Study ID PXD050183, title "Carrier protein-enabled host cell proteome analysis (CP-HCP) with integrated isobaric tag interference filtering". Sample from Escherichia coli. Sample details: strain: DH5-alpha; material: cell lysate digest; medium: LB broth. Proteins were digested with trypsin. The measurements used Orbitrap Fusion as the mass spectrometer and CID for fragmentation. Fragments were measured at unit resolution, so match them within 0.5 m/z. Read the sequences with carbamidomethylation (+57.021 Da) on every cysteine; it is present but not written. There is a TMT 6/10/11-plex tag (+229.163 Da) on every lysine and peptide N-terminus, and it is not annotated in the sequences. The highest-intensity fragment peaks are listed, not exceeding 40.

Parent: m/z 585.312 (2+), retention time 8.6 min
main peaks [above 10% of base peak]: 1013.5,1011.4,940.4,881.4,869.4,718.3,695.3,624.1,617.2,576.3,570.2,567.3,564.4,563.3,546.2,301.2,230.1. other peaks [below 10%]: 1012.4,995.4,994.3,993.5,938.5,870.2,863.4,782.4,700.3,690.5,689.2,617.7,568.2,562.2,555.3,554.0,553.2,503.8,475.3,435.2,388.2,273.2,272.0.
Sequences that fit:
1) ASSAATYGGR (0.99)
Modified residues: only the fixed ones; Calculated monoisotopic mass: 1168.6039 Da; Protein's organism: Escherichia coli; Specificity: one end was not made by the enzyme; Order taken from the database: none
Peak annotations:
y3-NH3 272.0
a1 273.2
b1 301.2
b2 388.2
b3 475.3
b4 546.2
y5 553.2
prec-H2O 2+ 576.3
b5 617.2
y6 624.1
y7 695.3
b6-H2O 700.3
b6 718.3
y8 782.4
b7-H2O 863.4
y9 869.4
y9 isotope 870.2
b7 881.4
b8 938.5
b9 995.4